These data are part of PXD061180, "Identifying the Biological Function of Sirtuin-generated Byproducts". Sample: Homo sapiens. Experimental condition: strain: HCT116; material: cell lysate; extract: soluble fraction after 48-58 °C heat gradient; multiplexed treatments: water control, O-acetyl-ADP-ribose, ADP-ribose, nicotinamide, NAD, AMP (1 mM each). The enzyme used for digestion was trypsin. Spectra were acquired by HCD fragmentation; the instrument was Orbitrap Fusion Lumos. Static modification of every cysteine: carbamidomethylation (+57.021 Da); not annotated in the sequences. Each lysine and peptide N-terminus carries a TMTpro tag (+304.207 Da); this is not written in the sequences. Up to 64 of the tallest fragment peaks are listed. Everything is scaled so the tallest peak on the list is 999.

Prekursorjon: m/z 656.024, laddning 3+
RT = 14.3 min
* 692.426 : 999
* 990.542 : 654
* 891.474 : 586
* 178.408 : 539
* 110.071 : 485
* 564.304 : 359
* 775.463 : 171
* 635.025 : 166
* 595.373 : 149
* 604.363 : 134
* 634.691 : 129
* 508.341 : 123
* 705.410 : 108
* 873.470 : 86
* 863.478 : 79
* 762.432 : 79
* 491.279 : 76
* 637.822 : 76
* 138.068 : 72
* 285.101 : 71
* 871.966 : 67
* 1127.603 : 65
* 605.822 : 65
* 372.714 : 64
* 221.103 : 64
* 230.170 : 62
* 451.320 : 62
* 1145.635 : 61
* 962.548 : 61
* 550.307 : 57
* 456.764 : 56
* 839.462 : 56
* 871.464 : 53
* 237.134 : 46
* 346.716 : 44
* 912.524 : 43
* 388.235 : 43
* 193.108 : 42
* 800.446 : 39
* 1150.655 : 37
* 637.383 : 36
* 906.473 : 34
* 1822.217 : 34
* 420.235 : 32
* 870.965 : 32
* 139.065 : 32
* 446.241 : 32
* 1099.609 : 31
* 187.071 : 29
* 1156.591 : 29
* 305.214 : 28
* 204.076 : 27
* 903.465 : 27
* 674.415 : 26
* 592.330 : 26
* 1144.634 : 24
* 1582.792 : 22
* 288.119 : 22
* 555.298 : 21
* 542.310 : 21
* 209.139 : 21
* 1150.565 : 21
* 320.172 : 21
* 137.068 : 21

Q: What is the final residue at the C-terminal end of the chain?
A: Lysine [K].

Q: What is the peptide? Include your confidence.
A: GEITGEVHM[Oxidation]PSGK
Est. probability: 99%
Alternative assignments: none found

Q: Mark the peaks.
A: 110.071 imm. H, 187.071 internal-GE, 209.139 internal-VH-CO, 237.134 internal-VH, 285.101 internal-HM[Oxidation], 288.119 internal-TGE, 305.214 whole tag, 346.716 y4++, 388.235 y5-CH4SO++, 420.235 y5++, 451.320 y1, 491.279 b2, 508.341 y2, 555.298 b8-H2O++, 564.304 b8++, 595.373 y3, 604.363 b3, 634.691 parent-CH4SO+++, 635.025 parent-CH4SO+++ M+1, 637.822 b9++, 674.415 y4-H2O, 692.426 y4, 705.410 b4, 762.432 b5, 775.463 y5-CH4SO, 839.462 y5, 863.478 a6, 873.470 b6-H2O, 891.474 b6, 912.524 y6-CH4SO, 962.548 a7, 990.542 b7, 1099.609 a8, 1127.603 b8

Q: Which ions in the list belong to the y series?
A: y1, y2, y3, y4 and y5.